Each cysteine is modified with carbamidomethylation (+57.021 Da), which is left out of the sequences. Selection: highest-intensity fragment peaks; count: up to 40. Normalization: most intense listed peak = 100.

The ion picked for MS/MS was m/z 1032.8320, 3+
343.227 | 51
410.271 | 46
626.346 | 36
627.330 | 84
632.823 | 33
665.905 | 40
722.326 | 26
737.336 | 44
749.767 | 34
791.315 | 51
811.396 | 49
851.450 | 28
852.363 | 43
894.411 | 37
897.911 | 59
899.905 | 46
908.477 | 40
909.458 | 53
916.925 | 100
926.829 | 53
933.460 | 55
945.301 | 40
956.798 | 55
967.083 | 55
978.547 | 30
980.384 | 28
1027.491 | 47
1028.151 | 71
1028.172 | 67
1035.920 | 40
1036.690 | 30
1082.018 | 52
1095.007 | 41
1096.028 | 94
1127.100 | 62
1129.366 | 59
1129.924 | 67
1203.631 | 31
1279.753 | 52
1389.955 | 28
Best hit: ALKPSAPNEPPTTGDPDGSPTTGGPGAPGEVPK
Assignment confidence: high, 90%
Mods: none; Precursor mass error: -9.9 ppm; Share of listed intensity explained: 21%; Precursor neutral mass: 3095.474 Da; Order not shown by the fragments: A1-P4, S5-E9, P10-T12, T13-S19, P20-G23, P25-A27, P28-E30, V31-K33
Peak identities: 343.227 y3, 626.346 y6, 851.450 y9, 632.823 y14^2, 410.271 b4, 908.477 b9, 1203.631 b12, 916.925 b19^2, 1095.007 b23^2

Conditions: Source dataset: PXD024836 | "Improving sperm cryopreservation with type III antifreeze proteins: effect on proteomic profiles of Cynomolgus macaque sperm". Sample details: organism: Macaca fascicularis; material: sperm. Protein cleavage by trypsin. Which instrument? timsTOF Pro.